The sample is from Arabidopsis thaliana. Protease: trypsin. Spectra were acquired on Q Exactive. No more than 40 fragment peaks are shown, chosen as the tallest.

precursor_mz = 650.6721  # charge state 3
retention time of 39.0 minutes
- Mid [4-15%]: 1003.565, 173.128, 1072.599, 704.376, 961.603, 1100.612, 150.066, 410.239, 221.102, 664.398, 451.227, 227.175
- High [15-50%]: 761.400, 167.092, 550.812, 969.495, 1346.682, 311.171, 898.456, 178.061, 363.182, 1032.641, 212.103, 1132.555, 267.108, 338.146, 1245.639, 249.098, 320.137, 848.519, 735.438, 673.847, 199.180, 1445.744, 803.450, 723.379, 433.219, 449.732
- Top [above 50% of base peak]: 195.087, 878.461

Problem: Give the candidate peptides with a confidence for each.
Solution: GHPNVVTLYAHGILDMGR
Confidence in the match: confident, 99%

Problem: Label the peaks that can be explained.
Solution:
- 167.092: a2
- 195.087: b2
- 199.180: internal-IL-CO
- 212.103: internal-PN
- 227.175: internal-IL
- 311.171: internal-PNV
- 363.182: y3
- 410.239: internal-PNVV
- 449.732: y8^2+
- 673.847: y12^2+
- 704.376: y6
- 723.379: y13^2+
- 761.400: y7
- 878.461: y16^2+
- 898.456: y8
- 969.495: y9
- 1132.555: y10
- 1245.639: y11
- 1346.682: y12
- 1445.744: y13
Probably mixed in: EHALLAFTLGVK (2+), giving b2 267.108, b3 338.146, b4 451.227, y6 664.398, y7 735.438, y8 848.519, y9 961.603, y10 1032.641